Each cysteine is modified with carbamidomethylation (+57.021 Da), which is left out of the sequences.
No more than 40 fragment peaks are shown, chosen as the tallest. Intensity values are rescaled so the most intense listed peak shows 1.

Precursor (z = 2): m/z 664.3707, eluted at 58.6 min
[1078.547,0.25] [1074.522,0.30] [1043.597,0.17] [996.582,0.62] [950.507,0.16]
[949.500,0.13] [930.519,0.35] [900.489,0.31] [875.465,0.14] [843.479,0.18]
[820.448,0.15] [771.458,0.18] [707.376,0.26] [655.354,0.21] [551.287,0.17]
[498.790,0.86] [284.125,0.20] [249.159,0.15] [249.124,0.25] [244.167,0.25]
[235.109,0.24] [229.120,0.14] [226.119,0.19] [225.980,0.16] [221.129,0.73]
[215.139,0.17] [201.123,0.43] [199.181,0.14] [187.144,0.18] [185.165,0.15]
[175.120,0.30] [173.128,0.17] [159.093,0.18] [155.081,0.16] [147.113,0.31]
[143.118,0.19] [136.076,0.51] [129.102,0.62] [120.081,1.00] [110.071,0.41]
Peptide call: ISMPQVDISLPK 90%
Modifications: none | Chemical formula: C59H102N14O18S | Monoisotopic mass: 1326.7217 Da | Error: +3.9 ppm | Protein's organism: Scophthalmus maximus | Neutral mass: 1326.727 Da | Order taken from the database: I1-S2, P4-Q5, V6-L10
Fragment assignments:
- y1-18, 129.10
- y1, 147.11
- a2, 173.13
- b2, 201.12
- y2, 244.17
- y9^2+, 498.79
- p-18^2+, 655.35
- y7, 771.46
- y9, 996.58

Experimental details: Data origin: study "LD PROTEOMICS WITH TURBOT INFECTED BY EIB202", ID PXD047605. The biological material was derived from Scophthalmus maximus. Conditions of this sample: material: liver lipid droplets; time: 48 hours post-injection; treatment: PBS injection (control). The peptides result from digestion with trypsin. Setup: Q Exactive HF, HCD.